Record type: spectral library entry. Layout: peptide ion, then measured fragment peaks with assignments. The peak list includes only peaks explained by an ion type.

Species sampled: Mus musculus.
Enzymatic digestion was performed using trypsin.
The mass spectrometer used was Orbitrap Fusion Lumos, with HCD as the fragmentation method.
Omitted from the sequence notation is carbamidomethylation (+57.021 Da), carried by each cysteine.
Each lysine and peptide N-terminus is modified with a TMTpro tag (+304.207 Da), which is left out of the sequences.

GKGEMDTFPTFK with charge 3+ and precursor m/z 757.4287
305.214 20 cleaved tag
451.320 47 y1+
490.804 15 b4++
598.388 31 y2+
613.839 66 b6++
655.358 15 b7-H2O++
664.363 48 b7++
699.436 21 y3+
728.891 12 b8-H2O++
737.897 25 b8++
796.490 100 y4+
943.560 13 y5+
1044.606 17 y6+
1226.667 13 b6+
P(correct): 99%

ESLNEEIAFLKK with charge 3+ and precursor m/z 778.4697
120.081 28 imm(F)
305.215 58 cleaved tag
434.257 25 b1+
451.320 100 y1+
572.392 36 y4++
634.377 17 b3+
748.420 23 b4+
877.462 36 b5+
883.620 45 y2+
942.048 32 b11++
950.556 18 y11++
996.705 28 y3+
1006.499 70 b6+
1119.592 41 b7+
1143.780 28 y4+
1190.624 38 b8+
1214.811 36 y5+
P(correct): 99%